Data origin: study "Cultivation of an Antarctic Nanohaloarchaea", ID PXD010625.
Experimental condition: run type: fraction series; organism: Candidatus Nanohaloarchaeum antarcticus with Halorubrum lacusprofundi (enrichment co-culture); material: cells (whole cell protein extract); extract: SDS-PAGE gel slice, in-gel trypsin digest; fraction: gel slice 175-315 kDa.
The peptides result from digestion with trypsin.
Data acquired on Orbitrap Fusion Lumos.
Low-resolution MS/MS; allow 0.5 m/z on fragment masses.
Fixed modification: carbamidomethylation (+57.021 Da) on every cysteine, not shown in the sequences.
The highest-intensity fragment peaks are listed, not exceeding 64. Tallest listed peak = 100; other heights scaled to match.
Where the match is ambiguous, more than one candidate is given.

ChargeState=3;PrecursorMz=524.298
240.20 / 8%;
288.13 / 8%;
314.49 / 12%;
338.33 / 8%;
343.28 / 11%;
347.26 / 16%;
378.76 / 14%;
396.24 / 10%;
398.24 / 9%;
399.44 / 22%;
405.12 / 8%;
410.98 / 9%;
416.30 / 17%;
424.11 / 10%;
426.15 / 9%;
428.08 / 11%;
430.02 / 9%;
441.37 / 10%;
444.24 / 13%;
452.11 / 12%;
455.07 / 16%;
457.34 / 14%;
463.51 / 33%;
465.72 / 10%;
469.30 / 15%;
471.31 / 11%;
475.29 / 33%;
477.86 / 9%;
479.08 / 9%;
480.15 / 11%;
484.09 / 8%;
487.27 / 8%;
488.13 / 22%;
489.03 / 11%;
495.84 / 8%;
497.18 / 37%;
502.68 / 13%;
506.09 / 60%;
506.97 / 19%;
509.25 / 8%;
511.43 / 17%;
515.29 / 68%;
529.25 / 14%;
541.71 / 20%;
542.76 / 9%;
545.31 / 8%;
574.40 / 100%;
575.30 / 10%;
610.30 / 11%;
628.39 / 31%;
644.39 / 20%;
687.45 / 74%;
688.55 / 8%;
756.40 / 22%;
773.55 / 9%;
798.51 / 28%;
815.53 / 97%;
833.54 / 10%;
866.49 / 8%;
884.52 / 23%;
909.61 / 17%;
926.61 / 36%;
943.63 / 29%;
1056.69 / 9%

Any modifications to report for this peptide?
No.

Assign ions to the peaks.
* 347.26 = y3 +TVK
* 475.29 = y4 +Q
* 574.40 = y5 +V
* 288.13 = y5++
* 687.45 = y6 +I
* 815.53 = y7 +Q
* 943.63 = y8 +Q
* 1056.69 = y9 +L
* 343.28 = b4
* 444.24 = b5 +T
* 515.29 = b6 +A
* 628.39 = b7 +L
* 756.40 = b8 +Q
* 378.76 = b8++
* 884.52 = b9 +Q
* 457.34 = y4-H2O
* 798.51 = y7-NH3
* 926.61 = y8-NH3
* 463.51 = y8-H2O++
* 497.18 = b6-H2O
* 866.49 = b9-H2O
* 487.27 = a6
* 575.30 = y5 M+1
* 688.55 = y6 M+1

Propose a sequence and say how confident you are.
VGADTALQQIVQTVK
Confidence in the match: 99%

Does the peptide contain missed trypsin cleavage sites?
No site was missed.

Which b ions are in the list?
b4, b5, b6, b7, b8 and b9.

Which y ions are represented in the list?
y3, y4, y5, y6, y7, y8 and y9.

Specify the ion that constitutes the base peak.
Ion: y5. m/z: 574.40. Corresponds to the last 5 residues (VQTVK), charge 1+.